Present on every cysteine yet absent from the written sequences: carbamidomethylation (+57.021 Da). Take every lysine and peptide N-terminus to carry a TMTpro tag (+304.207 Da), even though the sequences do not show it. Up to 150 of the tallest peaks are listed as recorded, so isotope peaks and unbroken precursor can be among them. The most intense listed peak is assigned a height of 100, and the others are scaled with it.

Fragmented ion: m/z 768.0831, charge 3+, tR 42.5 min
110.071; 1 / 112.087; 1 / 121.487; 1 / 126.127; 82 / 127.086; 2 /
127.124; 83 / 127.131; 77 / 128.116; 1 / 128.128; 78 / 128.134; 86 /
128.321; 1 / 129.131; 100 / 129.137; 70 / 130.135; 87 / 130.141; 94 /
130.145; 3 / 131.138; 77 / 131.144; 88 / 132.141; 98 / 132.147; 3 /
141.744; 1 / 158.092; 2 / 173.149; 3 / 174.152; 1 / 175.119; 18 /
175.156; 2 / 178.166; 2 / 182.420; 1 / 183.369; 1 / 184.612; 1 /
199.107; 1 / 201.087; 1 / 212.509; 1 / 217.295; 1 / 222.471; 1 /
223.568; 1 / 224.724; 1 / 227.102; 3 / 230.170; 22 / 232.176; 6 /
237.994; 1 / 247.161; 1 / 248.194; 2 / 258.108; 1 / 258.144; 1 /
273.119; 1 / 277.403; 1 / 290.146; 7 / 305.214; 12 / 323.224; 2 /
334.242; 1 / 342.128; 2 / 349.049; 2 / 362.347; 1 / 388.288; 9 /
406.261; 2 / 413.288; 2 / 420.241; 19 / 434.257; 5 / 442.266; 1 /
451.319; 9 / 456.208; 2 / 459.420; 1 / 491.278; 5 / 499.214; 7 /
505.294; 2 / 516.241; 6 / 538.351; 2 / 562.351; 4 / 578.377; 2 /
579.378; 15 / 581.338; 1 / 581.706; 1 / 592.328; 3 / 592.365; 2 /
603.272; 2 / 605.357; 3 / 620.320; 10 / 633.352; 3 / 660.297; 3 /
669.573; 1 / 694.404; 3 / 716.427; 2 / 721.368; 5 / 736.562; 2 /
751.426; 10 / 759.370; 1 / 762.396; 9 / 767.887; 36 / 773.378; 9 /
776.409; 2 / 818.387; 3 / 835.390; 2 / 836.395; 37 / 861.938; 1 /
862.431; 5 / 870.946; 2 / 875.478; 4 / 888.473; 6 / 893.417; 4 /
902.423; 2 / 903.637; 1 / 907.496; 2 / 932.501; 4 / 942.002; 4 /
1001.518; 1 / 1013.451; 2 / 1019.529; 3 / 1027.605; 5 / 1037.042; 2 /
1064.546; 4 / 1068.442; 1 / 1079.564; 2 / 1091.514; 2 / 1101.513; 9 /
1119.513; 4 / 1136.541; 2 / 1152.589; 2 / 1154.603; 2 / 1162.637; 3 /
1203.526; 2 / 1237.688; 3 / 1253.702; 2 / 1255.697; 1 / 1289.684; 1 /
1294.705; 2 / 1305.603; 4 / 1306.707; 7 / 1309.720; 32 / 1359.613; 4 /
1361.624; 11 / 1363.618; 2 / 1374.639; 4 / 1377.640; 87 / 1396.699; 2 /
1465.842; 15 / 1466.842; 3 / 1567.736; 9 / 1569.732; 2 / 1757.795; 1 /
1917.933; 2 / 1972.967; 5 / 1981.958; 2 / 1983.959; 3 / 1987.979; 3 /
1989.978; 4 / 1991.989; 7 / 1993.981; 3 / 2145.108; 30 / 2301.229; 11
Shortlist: {"DAETDGPEKGDQK": "99%"}
Modifications: only the fixed ones | Molecular formula: C79[13C]21H163N19[15N]6O35 | Calculated monoisotopic mass: 2301.2270 Da | Error: +0.2 ppm | Matched intensity: 69% | Backbone bonds with an ion: 11 of 12 | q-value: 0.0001 | Protein match: Pumilio homolog 2 (Pum2, Q80U58) | Position in protein: 120-132 | Residues whose order the peaks leave open: P7-E8
Interpreted peaks: 126.127 (tag reporter) | 127.124 (tag reporter) | 127.131 (tag reporter) | 128.128 (tag reporter) | 128.134 (tag reporter) | 129.131 (tag reporter) | 129.137 (tag reporter) | 130.135 (tag reporter) | 130.141 (tag reporter) | 130.145 (tag reporter) | 131.138 (tag reporter) | 131.144 (tag reporter) | 132.141 (tag reporter) | 132.147 (tag reporter) | 305.214 (tag ion) | 420.241 (b1) | 451.319 (y1) | 491.278 (b2) | 562.351 (y2-NH3) | 579.378 (y2) | 592.328 (a3) | 592.365 (y5^2+) | 605.357 (int. KGD) | 620.320 (b3) | 694.404 (y3) | 716.427 (int. GPEK) | 721.368 (b4) | 751.426 (y4) | 776.409 (b9^2+) | 818.387 (b5-H2O) | 836.395 (b5) | 862.431 (b11^2+) | 893.417 (b6) | 942.002 (y12^2+) | 1091.514 (a8) | 1119.513 (b8)
Probably co-isolated: EAQELGSPEDR [z=2] - 175.119 (y1) | 290.146 (y2) | 505.294 (b2) | 516.241 (y4) | 603.272 (y5) | 633.352 (b3) | 660.297 (y6) | 762.396 (b4) | 773.378 (y7) | 875.478 (b5) | 902.423 (y8) | 932.501 (b6) | 1019.529 (b7) | 1101.513 (y10)

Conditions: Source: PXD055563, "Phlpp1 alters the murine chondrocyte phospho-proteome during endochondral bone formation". The sample under study is from Mus musculus. The sample: material: chondrocytes; extract: total protein (unenriched); fraction: 04. Proteins were cut into peptides with trypsin. The instrument in this experiment was Orbitrap Fusion Lumos.